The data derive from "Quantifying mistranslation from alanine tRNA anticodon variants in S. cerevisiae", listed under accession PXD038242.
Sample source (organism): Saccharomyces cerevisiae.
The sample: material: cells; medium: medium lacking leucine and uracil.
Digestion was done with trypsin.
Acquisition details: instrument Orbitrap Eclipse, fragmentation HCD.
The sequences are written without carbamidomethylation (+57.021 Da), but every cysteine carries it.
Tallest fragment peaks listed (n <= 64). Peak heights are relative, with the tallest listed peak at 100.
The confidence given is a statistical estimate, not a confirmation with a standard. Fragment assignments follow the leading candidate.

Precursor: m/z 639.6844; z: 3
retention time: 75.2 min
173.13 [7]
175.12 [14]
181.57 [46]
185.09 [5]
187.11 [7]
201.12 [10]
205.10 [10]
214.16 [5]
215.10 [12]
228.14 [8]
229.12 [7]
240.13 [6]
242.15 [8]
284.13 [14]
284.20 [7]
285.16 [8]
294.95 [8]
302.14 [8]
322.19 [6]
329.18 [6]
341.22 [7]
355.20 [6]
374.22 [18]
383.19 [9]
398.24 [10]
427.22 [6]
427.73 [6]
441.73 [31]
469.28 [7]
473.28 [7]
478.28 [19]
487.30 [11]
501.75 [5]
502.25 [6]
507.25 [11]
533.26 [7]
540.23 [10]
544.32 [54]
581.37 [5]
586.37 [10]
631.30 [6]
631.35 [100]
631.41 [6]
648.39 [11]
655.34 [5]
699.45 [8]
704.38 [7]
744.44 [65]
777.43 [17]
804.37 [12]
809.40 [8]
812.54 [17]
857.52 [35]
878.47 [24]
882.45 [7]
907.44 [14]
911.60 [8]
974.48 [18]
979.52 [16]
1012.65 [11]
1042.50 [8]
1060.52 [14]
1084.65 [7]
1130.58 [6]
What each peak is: 175.12 -> y1 +R | 374.22 -> y3 +AQ | 487.30 -> y4 +L | 544.32 -> y5 +G | 631.35 -> y6 +S | 744.44 -> y7 +L | 857.52 -> y8 +L | 1084.65 -> y10 +GK(ac) | 215.10 -> b2 +VD | 302.14 -> b3 +S | 502.25 -> b5 +VT | 1060.52 -> b10 | 284.13 -> b3-H2O | 383.19 -> b4-H2O | 1042.50 -> b10-H2O | 187.11 -> a2 | 173.13 -> VT-CO internal | 201.12 -> VT internal | 228.14 -> GK(ac) internal | 242.15 -> GLA internal | 284.20 -> K(ac)L internal | 329.18 -> TGK(ac) internal | 341.22 -> GK(ac)L internal
Assignment: VDSVTTETGK(ac)LLSGLAQR
Match confidence: 99%
Mods: acetylation on K10 | Precursor error: +5.2 ppm | Bond coverage: 11 of 17 | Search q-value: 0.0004 | From protein: Condensin complex subunit 2 (BRN1, P38170) | Residues: 90-107 | Protein's organism: Saccharomyces cerevisiae | Residues whose order the peaks leave open: V1-D2, V4-T5, T6-T8, G9-K10, A16-Q17